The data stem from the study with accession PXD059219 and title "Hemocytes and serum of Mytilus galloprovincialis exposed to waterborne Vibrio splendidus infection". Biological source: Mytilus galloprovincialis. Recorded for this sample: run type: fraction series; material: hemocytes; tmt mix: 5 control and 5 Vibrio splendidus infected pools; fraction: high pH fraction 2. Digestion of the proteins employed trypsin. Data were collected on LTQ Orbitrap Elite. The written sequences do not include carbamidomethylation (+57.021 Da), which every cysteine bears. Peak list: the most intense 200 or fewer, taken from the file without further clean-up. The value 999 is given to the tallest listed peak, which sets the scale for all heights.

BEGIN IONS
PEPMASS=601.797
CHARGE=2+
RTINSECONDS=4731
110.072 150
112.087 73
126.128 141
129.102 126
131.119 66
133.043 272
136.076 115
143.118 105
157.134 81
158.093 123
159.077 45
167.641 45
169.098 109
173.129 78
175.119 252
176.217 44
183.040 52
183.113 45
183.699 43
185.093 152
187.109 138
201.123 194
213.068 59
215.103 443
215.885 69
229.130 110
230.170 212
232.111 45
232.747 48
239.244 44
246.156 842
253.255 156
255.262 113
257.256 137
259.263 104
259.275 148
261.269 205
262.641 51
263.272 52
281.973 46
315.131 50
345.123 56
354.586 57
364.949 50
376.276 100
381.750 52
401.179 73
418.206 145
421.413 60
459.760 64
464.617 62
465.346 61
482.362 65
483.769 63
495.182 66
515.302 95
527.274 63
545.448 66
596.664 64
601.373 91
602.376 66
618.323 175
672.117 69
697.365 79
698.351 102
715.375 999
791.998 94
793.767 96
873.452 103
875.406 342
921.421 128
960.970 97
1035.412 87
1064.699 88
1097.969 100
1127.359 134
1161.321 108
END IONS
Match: VDICPSIGDAR - very strong
Elemental formula: C49H83N15O18S | Theoretical neutral mass: 1201.5761 Da | Share of listed intensity explained: 49% | Cleavages seen: 7 of 10 | Source protein: Calponin-homology (CH) domain-containing protein (MGAL_10B092334B, A0A8B6CEG0) | Species: Mytilus galloprovincialis | Neutral mass: 1201.579 Da
Interpreted peaks:
- 112.087: immonium R-NH3
- 133.043: immonium C(cam)
- 158.093: y1-NH3
- 173.129: int(SI-CO)
- 175.119: y1
- 183.113: int(SI-H2O)
- 185.093: int(PS)
- 187.109: a2
- 201.123: int(SI)
- 215.103: b2
- 229.130: y2-NH3
- 246.156: y2
- 345.123: int(CPS)
- 401.179: y4-NH3
- 418.206: y4
- 618.323: y6
- 697.365: y7-H2O
- 698.351: y7-NH3
- 715.375: y7
- 875.406: y8